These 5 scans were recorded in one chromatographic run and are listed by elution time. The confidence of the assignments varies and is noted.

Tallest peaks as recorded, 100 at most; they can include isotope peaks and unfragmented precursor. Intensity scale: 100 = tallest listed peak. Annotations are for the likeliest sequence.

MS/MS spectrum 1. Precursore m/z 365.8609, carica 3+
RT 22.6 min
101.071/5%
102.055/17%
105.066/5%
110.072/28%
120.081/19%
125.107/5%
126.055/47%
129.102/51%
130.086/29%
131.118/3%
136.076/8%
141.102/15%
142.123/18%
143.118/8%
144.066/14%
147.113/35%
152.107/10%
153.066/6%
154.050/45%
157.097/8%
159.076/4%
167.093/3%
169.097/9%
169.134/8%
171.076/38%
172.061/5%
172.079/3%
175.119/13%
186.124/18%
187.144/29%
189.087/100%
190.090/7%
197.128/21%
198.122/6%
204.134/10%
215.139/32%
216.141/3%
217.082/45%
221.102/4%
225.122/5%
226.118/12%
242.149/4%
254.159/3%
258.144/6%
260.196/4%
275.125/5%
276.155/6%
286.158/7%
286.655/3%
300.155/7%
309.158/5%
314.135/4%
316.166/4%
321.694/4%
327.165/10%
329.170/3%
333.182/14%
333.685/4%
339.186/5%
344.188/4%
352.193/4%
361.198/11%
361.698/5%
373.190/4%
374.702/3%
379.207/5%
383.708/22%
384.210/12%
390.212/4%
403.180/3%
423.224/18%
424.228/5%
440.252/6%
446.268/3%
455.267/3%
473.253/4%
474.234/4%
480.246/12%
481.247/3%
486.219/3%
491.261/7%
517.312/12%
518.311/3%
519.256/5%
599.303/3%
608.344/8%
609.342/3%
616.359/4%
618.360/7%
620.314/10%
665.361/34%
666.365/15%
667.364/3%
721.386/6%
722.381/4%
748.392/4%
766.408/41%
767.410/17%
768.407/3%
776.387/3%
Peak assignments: y1 at 147.113, y2 at 276.155, y3 at 423.224, y4 at 608.344, y5 at 665.361, y5^2 at 333.182, y6 at 766.408, y6^2 at 383.708, y7^2 at 440.252, b2 at 217.082, y1-H2O at 129.102, y1-NH3 at 130.086, y2-H2O at 258.144, y6-H2O at 748.392, y6-H2O^2 at 374.702, a2 at 189.087, internal GK(cam)F at 390.212, internal TGK(cam)F at 491.261, internal GK(cam)FE at 519.256, Imm-E at 102.055, Imm-F at 120.081, a2 iso1 at 190.090, y5^2 iso1 at 333.685, y6^2 iso1 at 384.210, y3 iso1 at 424.228, y4 iso1 at 609.342, y5 iso1 at 666.365, y5 iso2 at 667.364, y6 iso1 at 767.410, y6 iso2 at 768.407
Sequence: SELTGK(cam)FEK
Assignment confidence: 70%

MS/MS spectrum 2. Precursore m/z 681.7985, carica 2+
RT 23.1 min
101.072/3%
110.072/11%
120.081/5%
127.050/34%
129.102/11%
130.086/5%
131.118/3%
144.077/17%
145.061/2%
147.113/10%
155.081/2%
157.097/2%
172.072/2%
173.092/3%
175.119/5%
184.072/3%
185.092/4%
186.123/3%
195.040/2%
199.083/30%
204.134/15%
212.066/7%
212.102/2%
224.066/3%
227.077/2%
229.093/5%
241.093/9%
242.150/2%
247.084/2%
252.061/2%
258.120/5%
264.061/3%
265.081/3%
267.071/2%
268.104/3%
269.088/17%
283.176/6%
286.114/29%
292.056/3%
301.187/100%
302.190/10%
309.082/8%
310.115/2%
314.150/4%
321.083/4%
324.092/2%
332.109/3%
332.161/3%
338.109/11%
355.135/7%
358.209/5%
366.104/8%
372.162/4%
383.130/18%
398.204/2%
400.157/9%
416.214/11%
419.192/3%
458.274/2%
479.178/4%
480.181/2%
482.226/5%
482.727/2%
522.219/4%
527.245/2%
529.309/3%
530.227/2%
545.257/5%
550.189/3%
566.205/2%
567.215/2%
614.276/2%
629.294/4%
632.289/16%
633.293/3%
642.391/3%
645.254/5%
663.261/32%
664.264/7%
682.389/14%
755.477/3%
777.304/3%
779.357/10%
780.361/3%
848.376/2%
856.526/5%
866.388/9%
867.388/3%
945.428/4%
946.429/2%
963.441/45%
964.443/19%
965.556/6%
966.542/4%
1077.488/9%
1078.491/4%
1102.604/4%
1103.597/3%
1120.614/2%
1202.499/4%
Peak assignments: y1 at 147.113, y2 at 204.134, y3 at 301.187, y4 at 416.214, y5 at 545.257, y6 at 632.289, y7 at 779.357, y8 at 866.388, y9 at 963.441, y9^2 at 482.226, y10 at 1077.488, b1 at 172.072, b2 at 286.114, b3 at 400.157, y1-H2O at 129.102, y1-NH3 at 130.086, y2-H2O at 186.123, y3-H2O at 283.176, y4-H2O at 398.204, y5-H2O at 527.245, y6-H2O at 614.276, y8-H2O at 848.376, y9-H2O at 945.428, b2-H2O at 268.104, b2-NH3 at 269.088, b3-NH3 at 383.130, b5-NH3 at 567.215, a1 at 144.077, a2 at 258.120, a3 at 372.162, internal PG at 155.081, internal PS-CO at 157.097, internal PS at 185.092, internal NP at 212.102, internal NN at 229.093, internal PSF-H2O at 314.150, internal SED at 332.109, internal PSF at 332.161, internal PSFS at 419.192, internal FSED at 479.178, internal PSFSED at 663.261, Imm-F at 120.081, y3 iso1 at 302.190, internal FSED iso1 at 480.181, y9^2 iso1 at 482.727, y6 iso1 at 633.293, internal PSFSED iso1 at 664.264, y7 iso1 at 780.361, y8 iso1 at 867.388, y9-H2O iso1 at 946.429, y9 iso1 at 964.443, y10 iso1 at 1078.491
Sequence: (cam)-NNNPSFSEDPGK
Assignment confidence: 80%

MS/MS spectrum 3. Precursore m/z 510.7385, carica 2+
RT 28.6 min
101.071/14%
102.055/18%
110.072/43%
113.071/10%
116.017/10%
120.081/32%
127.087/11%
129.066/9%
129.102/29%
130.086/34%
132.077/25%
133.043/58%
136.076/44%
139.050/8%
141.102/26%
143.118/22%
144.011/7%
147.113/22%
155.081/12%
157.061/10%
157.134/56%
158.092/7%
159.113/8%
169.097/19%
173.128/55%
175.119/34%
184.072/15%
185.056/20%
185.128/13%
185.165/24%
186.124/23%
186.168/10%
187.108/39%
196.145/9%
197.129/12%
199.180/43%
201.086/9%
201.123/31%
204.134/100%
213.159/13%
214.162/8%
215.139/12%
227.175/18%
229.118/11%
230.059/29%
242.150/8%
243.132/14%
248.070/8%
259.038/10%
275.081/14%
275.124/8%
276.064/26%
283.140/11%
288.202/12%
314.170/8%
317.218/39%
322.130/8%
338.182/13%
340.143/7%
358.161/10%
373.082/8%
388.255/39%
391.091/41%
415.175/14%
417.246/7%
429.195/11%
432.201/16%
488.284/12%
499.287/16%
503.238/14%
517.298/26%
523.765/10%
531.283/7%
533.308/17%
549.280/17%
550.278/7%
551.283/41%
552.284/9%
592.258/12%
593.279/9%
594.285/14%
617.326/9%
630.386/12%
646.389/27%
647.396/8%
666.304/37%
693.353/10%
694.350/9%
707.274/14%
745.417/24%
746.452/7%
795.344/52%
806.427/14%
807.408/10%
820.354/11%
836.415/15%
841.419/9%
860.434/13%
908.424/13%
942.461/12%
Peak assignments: nothing assigned
Sequence: not identified

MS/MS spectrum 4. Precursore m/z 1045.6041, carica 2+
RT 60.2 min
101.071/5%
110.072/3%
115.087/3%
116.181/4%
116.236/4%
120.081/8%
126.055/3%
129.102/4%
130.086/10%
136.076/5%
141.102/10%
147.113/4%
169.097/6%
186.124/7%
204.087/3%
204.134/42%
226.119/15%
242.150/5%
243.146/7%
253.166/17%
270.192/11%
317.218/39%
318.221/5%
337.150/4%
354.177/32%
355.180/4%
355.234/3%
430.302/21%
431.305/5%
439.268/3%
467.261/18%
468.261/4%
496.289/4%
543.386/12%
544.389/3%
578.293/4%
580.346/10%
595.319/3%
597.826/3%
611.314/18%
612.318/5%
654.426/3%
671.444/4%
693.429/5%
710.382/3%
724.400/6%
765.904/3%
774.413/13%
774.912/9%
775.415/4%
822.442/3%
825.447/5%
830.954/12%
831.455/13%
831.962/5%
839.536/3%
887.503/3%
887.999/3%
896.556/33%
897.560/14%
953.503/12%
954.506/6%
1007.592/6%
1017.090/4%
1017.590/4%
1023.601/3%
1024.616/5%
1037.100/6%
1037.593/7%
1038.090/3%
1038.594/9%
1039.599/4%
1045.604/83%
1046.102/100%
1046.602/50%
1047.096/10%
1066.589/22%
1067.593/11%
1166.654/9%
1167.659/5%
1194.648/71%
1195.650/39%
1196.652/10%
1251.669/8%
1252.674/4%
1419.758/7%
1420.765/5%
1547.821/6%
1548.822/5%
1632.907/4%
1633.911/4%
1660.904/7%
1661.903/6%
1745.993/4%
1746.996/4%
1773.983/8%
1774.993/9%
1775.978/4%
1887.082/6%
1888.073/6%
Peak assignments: nothing assigned
Sequence: unidentified

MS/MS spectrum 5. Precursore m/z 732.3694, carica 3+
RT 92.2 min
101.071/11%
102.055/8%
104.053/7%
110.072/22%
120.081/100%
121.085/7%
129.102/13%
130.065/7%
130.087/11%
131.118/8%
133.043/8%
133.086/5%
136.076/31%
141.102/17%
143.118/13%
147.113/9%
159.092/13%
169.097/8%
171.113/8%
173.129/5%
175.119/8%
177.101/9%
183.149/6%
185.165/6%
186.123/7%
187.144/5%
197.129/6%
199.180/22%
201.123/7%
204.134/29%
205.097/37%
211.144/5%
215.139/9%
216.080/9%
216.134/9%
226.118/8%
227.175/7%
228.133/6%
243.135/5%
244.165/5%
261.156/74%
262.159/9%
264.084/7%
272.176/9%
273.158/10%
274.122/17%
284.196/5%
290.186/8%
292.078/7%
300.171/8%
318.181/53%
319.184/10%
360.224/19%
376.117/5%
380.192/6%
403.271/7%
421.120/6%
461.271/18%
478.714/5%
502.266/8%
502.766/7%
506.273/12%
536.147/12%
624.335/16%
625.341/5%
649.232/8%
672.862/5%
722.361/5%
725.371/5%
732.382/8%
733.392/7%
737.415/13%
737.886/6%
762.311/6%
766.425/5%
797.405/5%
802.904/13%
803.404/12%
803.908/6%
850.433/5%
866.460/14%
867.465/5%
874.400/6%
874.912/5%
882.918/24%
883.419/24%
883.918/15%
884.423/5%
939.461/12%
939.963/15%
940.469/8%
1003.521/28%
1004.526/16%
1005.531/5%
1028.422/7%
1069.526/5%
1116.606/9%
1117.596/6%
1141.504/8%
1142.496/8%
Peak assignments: nothing assigned
Sequence: no reliable match

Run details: The study's record names Homo sapiens and Mus musculus. The study profiles the proteome of exosomes and exomeres from cancer cell lines, tissue explants, plasma and other bodily fluids to find pan-exosome markers and cancer-specific exosomal protein biomarkers. Conditions of this sample: strain: 4T1 (breast cancer cell line); material: exosomes from cell culture supernatant; extract: sequential ultracentrifugation, tryptic digest. The peptides come from proteins digested with trypsin. The fragments were produced by HCD.